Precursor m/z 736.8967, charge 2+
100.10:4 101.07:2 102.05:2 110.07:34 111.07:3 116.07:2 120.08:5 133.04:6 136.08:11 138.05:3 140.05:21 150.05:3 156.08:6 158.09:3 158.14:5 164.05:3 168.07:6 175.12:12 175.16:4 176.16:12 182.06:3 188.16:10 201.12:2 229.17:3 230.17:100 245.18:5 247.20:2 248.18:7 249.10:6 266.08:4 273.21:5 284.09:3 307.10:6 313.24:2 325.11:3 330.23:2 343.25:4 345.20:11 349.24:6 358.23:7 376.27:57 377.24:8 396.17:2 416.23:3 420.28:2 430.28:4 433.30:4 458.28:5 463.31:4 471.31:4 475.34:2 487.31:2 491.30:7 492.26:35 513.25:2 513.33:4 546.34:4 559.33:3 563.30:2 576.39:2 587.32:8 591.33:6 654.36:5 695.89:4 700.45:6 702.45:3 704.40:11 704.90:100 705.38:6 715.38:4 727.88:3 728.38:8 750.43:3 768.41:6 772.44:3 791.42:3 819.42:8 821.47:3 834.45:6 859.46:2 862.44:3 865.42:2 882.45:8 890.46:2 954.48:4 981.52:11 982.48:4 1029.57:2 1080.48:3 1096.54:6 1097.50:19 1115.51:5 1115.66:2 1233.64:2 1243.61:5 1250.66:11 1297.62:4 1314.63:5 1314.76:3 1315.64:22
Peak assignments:
- 376.27: y1
- 491.30: y2
- 654.36: y3
- 768.41: y4
- 882.45: y5
- 981.52: y6
- 1096.54: y7
- 377.24: b1
- 492.26: b2
- 591.33: b3
- 705.38: b4
- 819.42: b5
- 982.48: b6
- 1097.50: b7
- 865.42: y5-NH3
- 1080.48: b7-NH3
- 349.24: a1
- 791.42: a5
- 954.48: a6
- 727.88: prec-H2O++
- 728.38: prec-NH3++
- 120.08: imm(F)
- 136.08: imm(Y)
- 230.17: whole tag
Shortlist:
* (+229.16)-FDVNNYDK(+229.16) [probable, 90%]
Mods: a TMT 6/10/11-plex tag on the N-terminus and a TMT 6/10/11-plex tag on K8
Molecular formula: C61[13C]8H103N13[15N]2O20
Precursor error: +5.1 ppm
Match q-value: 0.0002
Protein match: Uridylate-specific endoribonuclease (NEMVEDRAFT_v1g248296, A7T024)
Taxon: Nematostella vectensis
Precursor neutral mass: 1471.779 Da

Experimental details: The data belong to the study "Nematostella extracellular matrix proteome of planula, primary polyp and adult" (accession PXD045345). The sample was taken from Nematostella vectensis. Sample conditions: material: decellularized mesoglea (extracellular matrix). The digest was prepared with trypsin. Data acquired on Q Exactive.